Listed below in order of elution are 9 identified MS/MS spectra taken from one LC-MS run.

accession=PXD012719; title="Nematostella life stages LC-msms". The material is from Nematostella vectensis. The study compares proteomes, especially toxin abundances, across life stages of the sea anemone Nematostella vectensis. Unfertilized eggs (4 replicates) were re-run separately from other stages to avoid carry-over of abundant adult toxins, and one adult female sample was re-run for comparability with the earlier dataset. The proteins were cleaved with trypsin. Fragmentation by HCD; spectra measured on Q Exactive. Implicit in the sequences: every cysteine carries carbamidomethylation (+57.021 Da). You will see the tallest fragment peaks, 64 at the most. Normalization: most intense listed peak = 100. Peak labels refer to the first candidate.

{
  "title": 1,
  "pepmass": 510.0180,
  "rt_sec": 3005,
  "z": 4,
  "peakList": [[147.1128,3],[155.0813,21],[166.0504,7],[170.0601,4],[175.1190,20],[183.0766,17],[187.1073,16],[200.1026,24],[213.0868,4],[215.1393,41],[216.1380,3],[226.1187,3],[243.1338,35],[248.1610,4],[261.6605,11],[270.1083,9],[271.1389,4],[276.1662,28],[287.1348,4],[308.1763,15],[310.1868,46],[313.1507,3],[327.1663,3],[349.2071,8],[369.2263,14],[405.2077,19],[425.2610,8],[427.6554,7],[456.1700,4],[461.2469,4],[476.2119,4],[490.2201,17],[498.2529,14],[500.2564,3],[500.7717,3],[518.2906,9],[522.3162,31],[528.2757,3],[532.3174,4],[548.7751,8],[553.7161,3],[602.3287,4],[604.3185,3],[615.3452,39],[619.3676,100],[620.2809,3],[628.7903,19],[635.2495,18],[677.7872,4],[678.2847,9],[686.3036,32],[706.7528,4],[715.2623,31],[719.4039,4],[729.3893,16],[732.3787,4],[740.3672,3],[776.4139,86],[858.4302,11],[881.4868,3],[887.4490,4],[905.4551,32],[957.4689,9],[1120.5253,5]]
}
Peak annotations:
y1: 175.1190
y3: 425.2610
y4: 522.3162
y4 2+: 261.6605
y5: 619.3676
y5 2+: 310.1868
y7: 881.4868
b2: 200.1026
b3: 271.1389
b2-NH3: 183.0766
internal-PSGA: 313.1507
internal-PSGAY: 476.2119
Possible sequences:
#1 AQATQESKPSGAYVPPHLR, 90%
Chemical formula: C89H141N27O28
Error: -0.5 ppm
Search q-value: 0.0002
Taxon: Nematostella vectensis
Probably mixed in: GPDCTHENPLETR/3 at m/z 509.23, with b2 155.0813, b3 270.1083, y2 276.1662, y3 405.2077, y4 518.2906, y5 615.3452, y6 729.3893, y7 858.4302

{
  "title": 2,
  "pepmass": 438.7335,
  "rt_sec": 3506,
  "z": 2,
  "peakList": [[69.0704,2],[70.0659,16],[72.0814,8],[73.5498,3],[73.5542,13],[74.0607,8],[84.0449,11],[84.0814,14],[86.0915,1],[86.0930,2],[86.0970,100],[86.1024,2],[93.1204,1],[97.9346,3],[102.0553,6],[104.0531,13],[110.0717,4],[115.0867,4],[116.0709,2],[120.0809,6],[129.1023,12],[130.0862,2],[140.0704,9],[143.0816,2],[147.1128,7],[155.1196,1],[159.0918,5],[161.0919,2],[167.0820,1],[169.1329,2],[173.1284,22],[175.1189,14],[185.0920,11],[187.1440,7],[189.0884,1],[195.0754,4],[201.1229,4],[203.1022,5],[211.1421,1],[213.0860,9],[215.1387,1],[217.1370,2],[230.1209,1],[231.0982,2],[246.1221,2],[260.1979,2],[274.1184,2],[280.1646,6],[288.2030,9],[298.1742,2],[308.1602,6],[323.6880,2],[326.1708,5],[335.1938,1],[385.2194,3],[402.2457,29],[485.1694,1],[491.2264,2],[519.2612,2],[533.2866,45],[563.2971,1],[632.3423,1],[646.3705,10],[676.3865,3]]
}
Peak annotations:
y1: 175.1189
y2: 288.2030
y3: 402.2457
y4: 533.2866
y5: 646.3705
y5 2+: 323.6880
b2: 231.0982
y3-NH3: 385.2194
b2-H2O: 213.0860
b3-H2O: 326.1708
a1: 102.0553
a2: 203.1022
internal-TI-CO: 187.1440
internal-TI: 215.1387
Imm-T: 74.0607
Imm-E-H2O: 84.0449
Imm-L/I: 86.0970
Imm-M: 104.0531
Possible sequences:
#1 ETIMNIR, 98%
Chemical formula: C36H65N11O12S
Error: -1.2 ppm
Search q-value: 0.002
Taxon: Nematostella vectensis

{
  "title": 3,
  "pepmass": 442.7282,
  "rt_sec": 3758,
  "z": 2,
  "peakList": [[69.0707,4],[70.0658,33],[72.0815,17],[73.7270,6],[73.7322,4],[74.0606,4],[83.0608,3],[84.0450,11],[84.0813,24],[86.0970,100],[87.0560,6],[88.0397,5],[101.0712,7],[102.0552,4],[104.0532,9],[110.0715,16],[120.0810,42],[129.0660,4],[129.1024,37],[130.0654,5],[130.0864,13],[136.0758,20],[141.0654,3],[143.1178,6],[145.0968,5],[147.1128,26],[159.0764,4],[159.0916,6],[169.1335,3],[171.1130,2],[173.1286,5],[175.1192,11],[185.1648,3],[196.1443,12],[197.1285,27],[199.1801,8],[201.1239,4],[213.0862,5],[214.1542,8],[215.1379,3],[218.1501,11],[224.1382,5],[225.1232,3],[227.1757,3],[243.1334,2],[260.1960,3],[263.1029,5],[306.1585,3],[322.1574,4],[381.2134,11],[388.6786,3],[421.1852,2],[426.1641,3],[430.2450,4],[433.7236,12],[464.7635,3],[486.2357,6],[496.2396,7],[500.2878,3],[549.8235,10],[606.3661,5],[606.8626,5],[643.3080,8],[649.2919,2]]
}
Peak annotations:
y1: 147.1128
y2: 218.1501
y3: 381.2134
y4: 496.2396
y5: 643.3080
y5 2+: 322.1574
y1-H2O: 129.1024
y1-NH3: 130.0864
y2-NH3: 201.1239
b2-H2O: 224.1382
b2-NH3: 225.1232
b4-H2O: 486.2357
b5-H2O: 649.2919
a1: 101.0712
a2: 214.1542
p-H2O 2+: 433.7236
internal-FD: 263.1029
internal-FDY: 426.1641
Imm-Q-NH3: 84.0450
Imm-K-NH3: 84.0813
Imm-L/I: 86.0970
Imm-D: 88.0397
Imm-F: 120.0810
Imm-Y: 136.0758
Possible sequences:
#1 QIFDYAK, 99%
Chemical formula: C42H61N9O12
Error: -2.4 ppm
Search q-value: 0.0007
Taxon: Nematostella vectensis

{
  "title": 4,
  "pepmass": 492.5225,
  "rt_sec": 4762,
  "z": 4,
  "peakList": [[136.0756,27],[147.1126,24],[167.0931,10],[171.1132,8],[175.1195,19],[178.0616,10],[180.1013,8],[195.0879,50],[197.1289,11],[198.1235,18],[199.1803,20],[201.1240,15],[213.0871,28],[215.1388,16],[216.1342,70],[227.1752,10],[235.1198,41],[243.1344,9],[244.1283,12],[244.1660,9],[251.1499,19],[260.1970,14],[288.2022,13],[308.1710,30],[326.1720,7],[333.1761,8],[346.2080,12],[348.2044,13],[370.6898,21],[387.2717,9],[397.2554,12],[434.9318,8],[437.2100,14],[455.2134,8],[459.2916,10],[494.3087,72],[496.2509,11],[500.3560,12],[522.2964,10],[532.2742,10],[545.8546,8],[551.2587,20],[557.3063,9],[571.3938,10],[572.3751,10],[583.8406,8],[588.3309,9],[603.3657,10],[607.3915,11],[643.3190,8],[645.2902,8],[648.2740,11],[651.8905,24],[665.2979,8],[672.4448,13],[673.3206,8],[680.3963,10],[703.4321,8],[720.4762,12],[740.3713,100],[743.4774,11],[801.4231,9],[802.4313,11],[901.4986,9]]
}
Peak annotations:
y1: 147.1126
y2: 260.1970
y3: 397.2554
y4: 494.3087
y5: 607.3915
y6: 720.4762
y9 2+: 545.8546
y10 2+: 603.3657
y11 2+: 651.8905
y11 3+: 434.9318
b2: 195.0879
b3: 308.1710
b4: 437.2100
b5: 551.2587
b6: 665.2979
b6-NH3: 648.2740
a2: 167.0931
internal-PDL: 326.1720
internal-LPH: 348.2044
internal-PDLE: 455.2134
Possible sequences:
#1 GHLENNPDLEKLLPHIK, 99%
Chemical formula: C88H143N25O26
Error: -1.4 ppm
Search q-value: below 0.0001
Taxon: Nematostella vectensis
Probably mixed in: LGDRVPYVIIAGAK/3 at m/z 491.29, with b2 171.1132, y4 346.2080, y5 459.2916, y6 572.3751, b7 801.4231

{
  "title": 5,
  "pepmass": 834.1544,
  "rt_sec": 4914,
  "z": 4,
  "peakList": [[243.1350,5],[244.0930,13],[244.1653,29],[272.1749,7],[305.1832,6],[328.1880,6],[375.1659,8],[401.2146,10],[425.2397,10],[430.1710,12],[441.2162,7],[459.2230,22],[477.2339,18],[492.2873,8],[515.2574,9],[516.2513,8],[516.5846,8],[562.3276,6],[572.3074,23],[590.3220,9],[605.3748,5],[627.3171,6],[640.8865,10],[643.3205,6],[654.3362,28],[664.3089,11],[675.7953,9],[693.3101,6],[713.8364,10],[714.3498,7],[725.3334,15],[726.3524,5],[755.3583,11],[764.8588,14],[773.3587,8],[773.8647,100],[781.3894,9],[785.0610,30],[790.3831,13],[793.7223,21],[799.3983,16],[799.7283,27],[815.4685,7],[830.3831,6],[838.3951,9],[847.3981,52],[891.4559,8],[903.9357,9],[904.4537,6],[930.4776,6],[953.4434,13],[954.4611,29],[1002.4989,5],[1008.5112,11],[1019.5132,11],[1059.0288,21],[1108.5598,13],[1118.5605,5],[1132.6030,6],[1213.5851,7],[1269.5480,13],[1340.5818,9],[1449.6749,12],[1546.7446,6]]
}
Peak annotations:
y3: 305.1832
y5: 477.2339
y7: 693.3101
y14: 1449.6749
y14 2+: 725.3334
y15: 1546.7446
y15 2+: 773.8647
y15 3+: 516.2513
y16 2+: 847.3981
y17 2+: 903.9357
y18 2+: 954.4611
b6: 654.3362
b9: 953.4434
b11: 1213.5851
b12 2+: 664.3089
b13 2+: 713.8364
y5-H2O: 459.2230
y15-H2O 2+: 764.8588
y16-H2O 2+: 838.3951
b14-H2O 2+: 755.3583
internal-GDA: 244.0930
internal-PYN: 375.1659
y15 3+ isotope: 516.5846
Possible sequences:
#1 FAGQHIPDSPYNVTIFPPSGHLQHSEGDASK, 90%
Chemical formula: C149H217N41O47
Error: +1.0 ppm
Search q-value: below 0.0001
Taxon: Nematostella vectensis

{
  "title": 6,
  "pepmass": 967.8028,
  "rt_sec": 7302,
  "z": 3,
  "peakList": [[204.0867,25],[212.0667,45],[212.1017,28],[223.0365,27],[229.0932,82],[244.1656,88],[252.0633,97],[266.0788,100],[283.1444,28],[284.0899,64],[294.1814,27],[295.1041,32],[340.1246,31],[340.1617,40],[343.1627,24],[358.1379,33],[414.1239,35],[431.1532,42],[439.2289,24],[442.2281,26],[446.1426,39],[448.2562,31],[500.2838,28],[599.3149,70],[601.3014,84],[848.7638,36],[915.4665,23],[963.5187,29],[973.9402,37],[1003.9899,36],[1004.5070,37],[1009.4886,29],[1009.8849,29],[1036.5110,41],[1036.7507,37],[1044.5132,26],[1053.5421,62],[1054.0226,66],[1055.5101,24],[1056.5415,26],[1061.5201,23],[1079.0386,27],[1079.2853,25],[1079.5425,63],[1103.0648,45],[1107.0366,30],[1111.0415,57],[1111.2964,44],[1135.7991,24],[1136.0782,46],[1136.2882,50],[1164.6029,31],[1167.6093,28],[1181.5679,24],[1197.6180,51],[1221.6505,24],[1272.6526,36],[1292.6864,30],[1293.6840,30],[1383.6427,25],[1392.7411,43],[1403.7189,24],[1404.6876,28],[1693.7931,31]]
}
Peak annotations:
y2: 244.1656
y5: 601.3014
y8: 915.4665
y9: 1044.5132
y10: 1181.5679
y12: 1383.6427
y14: 1693.7931
y17 2+: 1003.9899
y18 2+: 1053.5421
y19 2+: 1103.0648
y22 2+: 1272.6526
b4: 358.1379
b4-H2O: 340.1246
internal-GGN: 229.0932
internal-PNQ: 340.1617
internal-PNQV: 439.2289
Possible sequences:
#1 EGGNPNQVVSLIFYTTHENSLPMEPK, 90%
Chemical formula: C128H197N33O42S
Error: -5.1 ppm
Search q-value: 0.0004
Taxon: Nematostella vectensis

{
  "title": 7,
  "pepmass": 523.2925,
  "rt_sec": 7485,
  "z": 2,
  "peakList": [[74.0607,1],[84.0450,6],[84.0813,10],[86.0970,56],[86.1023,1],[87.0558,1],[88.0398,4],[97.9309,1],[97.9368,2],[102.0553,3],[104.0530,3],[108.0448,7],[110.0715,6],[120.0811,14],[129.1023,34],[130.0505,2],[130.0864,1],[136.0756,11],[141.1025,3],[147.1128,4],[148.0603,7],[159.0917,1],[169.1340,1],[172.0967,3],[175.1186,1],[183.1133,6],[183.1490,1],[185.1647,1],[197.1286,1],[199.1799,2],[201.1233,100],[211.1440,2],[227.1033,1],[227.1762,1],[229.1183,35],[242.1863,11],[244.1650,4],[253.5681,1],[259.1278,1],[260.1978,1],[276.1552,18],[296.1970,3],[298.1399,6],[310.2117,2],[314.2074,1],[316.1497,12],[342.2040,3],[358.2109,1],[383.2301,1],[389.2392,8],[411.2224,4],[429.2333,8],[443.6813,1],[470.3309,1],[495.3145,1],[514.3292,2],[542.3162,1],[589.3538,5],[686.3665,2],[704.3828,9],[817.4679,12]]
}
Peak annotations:
y1: 148.0603
y2: 276.1552
y3: 389.2392
y5: 589.3538
y6: 704.3828
y7: 817.4679
b2: 229.1183
b3: 342.2040
y1-H2O: 130.0505
y2-NH3: 259.1278
y6-H2O: 686.3665
a1: 88.0398
a2: 201.1233
a3: 314.2074
internal-LL-CO: 199.1799
internal-LL: 227.1762
internal-LK: 242.1863
internal-LDS-H2O: 298.1399
internal-LDS: 316.1497
internal-LLDS: 429.2333
Imm-E-H2O: 84.0450
Imm-K-NH3: 84.0813
Imm-L/I: 86.0970
Imm-E: 102.0553
Possible sequences:
#1 DLLDSILKE, 98%
Chemical formula: C46H80N10O17
Error: +0.1 ppm
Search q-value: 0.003
Taxon: Nematostella vectensis

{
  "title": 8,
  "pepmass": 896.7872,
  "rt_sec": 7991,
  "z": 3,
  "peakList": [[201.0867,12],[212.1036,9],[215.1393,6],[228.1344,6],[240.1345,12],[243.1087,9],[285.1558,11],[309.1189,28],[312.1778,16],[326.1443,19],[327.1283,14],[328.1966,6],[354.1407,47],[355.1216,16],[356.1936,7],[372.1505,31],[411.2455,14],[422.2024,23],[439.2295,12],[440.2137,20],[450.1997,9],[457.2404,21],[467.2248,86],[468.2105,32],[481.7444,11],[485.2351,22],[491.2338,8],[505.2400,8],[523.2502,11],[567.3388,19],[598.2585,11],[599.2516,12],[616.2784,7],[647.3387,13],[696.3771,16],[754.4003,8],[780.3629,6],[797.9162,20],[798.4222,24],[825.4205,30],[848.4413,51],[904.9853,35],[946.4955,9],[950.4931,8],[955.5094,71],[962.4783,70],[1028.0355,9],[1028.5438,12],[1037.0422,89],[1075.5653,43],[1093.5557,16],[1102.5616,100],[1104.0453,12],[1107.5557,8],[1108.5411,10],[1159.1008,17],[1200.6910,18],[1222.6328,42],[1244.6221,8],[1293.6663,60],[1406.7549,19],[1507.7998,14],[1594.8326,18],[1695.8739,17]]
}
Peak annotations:
y2: 312.1778
y3: 411.2455
y5: 567.3388
y6: 696.3771
y7: 825.4205
y8: 962.4783
y8 2+: 481.7444
y9: 1075.5653
y10: 1222.6328
y11: 1293.6663
y11 2+: 647.3387
y12: 1406.7549
y13: 1507.7998
y13 2+: 754.4003
y14: 1594.8326
y14 2+: 797.9162
y15: 1695.8739
y15 2+: 848.4413
y16 2+: 904.9853
y17 2+: 955.5094
y18 2+: 1037.0422
y19 2+: 1102.5616
y20 2+: 1159.1008
b2: 201.0867
b4: 372.1505
b5: 485.2351
b6: 616.2784
y17-H2O 2+: 946.4955
y18-H2O 2+: 1028.0355
y19-H2O 2+: 1093.5557
b4-H2O: 354.1407
b4-NH3: 355.1216
b5-H2O: 467.2248
b5-NH3: 468.2105
b6-H2O: 598.2585
b6-NH3: 599.2516
a5: 457.2404
internal-TL: 215.1393
internal-NI: 228.1344
internal-AGN: 243.1087
internal-GNI: 285.1558
internal-AGNI: 356.1936
y14 2+ isotope: 798.4222
y18-H2O 2+ isotope: 1028.5438
Possible sequences:
#1 EAGNIMYTLTSTIAFLHEEGVVHR, 99%
Chemical formula: C119H186N32O37S
Error: +0.8 ppm
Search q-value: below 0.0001
Taxon: Nematostella vectensis

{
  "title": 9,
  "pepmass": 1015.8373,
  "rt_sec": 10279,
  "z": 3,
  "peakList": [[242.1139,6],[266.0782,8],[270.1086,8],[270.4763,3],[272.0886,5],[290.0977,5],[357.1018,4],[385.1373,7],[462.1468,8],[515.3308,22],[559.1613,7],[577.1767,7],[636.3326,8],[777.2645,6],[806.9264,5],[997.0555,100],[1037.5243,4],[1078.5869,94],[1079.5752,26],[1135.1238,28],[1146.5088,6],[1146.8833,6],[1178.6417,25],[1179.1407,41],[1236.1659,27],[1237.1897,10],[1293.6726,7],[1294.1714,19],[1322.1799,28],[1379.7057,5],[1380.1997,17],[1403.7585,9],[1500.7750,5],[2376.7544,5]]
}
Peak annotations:
y4: 515.3308
y10 2+: 636.3326
y13 2+: 806.9264
y17 2+: 997.0555
y18 2+: 1078.5869
y19 2+: 1135.1238
y20 2+: 1178.6417
y21 2+: 1236.1659
y22 2+: 1293.6726
y23 2+: 1322.1799
y24 2+: 1379.7057
b8: 777.2645
b3-H2O: 270.1086
b4-H2O: 385.1373
internal-SSD-H2O: 272.0886
internal-SSD: 290.0977
y20 2+ isotope: 1179.1407
y22 2+ isotope: 1294.1714
Possible sequences:
#1 (+42.01)-ASSDGDDSLYPIAVLIDELRNEDVQLR, 90%
Chemical formula: C130H209N35O49
Error: -1.2 ppm
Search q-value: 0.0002
Taxon: Nematostella vectensis